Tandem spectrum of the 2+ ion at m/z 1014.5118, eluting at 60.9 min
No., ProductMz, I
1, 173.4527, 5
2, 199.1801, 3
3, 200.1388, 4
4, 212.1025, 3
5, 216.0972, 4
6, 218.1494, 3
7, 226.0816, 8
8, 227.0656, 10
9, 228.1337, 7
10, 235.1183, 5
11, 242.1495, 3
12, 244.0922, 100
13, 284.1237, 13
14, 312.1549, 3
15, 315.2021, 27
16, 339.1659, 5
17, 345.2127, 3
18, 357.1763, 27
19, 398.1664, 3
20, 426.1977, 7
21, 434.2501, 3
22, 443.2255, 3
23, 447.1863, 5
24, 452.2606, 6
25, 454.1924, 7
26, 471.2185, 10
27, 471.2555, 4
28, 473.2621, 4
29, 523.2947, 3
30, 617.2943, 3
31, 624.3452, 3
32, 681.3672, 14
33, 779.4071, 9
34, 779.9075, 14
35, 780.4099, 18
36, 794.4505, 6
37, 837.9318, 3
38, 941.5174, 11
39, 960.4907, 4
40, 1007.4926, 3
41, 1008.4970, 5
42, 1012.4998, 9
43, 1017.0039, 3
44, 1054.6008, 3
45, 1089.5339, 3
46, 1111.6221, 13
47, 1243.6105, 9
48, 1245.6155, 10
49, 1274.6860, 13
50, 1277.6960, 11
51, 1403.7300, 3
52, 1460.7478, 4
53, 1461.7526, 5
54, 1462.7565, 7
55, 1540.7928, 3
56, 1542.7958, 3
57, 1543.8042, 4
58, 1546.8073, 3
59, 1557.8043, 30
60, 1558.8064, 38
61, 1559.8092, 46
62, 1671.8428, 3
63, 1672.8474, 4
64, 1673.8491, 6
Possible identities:
#1 DQLNPGEYGLFLGTAHPAK (0.99)
Calculated monoisotopic mass: 2027.0112 Da | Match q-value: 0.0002 | Taxon: Escherichia coli | Measured neutral mass: 2027.009 Da
Peaks accounted for: y2-H2O (200.1388), internal-NP (212.1025), a2 (216.0972), y2 (218.1494), b2-H2O (226.0816), b2-NH3 (227.0656), internal-LN (228.1337), internal-HP (235.1183), internal-QL (242.1495), b2 (244.0922), internal-PGE (284.1237), y3 (315.2021), b3-H2O (339.1659), b3 (357.1763), internal-NPGE (398.1664), y4-H2O (434.2501), a4 (443.2255), internal-PGEY (447.1863), y4 (452.2606), b4-NH3 (454.1924), b4 (471.2185), y5 (523.2947), internal-PGEYGL (617.2943), y6 (624.3452), y7 (681.3672), y15^2 (779.4071), y15^2 13C (779.9075), y15^2 13C2 (780.4099), y8 (794.4505), y9 (941.5174), y10 (1054.6008), y11 (1111.6221), y12 (1274.6860), y13 (1403.7300), y14 (1460.7478), y14 13C (1461.7526), y14 13C2 (1462.7565), y15 (1557.8043), y15 13C (1558.8064), y15 13C2 (1559.8092), y16 (1671.8428), y16 13C (1672.8474), y16 13C2 (1673.8491)

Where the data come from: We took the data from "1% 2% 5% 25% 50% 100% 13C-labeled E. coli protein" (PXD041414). Sample organism: Escherichia coli. Recorded for this sample: material: cells; medium: M9 minimal medium with glucose; extract: TCA-acetone protein extract, FASP tryptic digest; treatment: 13C-glucose labelling; dose: 5% 13C atom abundance. Cleavage enzyme: trypsin. The peptide ions were fragmented by HCD; the mass spectrometer was Orbitrap Fusion.